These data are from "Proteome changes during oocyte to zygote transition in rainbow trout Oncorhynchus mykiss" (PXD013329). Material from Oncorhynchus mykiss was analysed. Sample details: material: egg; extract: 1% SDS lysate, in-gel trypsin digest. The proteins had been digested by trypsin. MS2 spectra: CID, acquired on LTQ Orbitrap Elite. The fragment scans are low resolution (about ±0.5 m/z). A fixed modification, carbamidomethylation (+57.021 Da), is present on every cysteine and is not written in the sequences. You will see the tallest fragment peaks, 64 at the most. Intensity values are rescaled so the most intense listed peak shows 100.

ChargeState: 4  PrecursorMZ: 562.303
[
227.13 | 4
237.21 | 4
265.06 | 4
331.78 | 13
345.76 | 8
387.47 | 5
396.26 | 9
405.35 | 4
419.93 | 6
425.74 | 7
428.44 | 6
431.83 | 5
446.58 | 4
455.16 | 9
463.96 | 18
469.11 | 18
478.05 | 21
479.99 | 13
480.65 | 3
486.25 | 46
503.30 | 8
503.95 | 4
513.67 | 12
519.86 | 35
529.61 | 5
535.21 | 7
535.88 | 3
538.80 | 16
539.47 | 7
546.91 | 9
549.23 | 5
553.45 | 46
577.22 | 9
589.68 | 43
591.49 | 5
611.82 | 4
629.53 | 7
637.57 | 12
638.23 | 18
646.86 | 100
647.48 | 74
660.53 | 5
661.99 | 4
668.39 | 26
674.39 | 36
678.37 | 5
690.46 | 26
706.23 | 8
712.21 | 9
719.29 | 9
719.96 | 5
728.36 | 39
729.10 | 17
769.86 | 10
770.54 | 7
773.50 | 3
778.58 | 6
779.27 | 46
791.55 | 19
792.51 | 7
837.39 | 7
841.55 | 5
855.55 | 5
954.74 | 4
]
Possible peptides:
- ILNHLVTYN(deam)TAPVHEDAPLK, very likely, 95%
Mods: deamidation on N9
Share of listed intensity explained: 51%
Bond coverage: 8 of 19
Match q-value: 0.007
Precursor neutral mass: 2245.183 Da
Order taken from the database: N3-L5, A11-D16, A17-K20
Peak annotations: 227.13 = b2, 396.26 = b7(2+), 428.44 = y4, 478.05 = b8(2+), 486.25 = y13(3+), 519.86 = y14(3+), 538.80 = y10(2+), 589.68 = y11(2+), 591.49 = b5, 646.86 = y12(2+), 674.39 = y18(3+), 690.46 = b6, 719.29 = b13(2+) or y13-H2O(2+), 728.36 = y13(2+), 769.86 = y14-H2O(2+), 773.50 = b7-H2O, 779.27 = y14(2+), 791.55 = b7, 954.74 = b8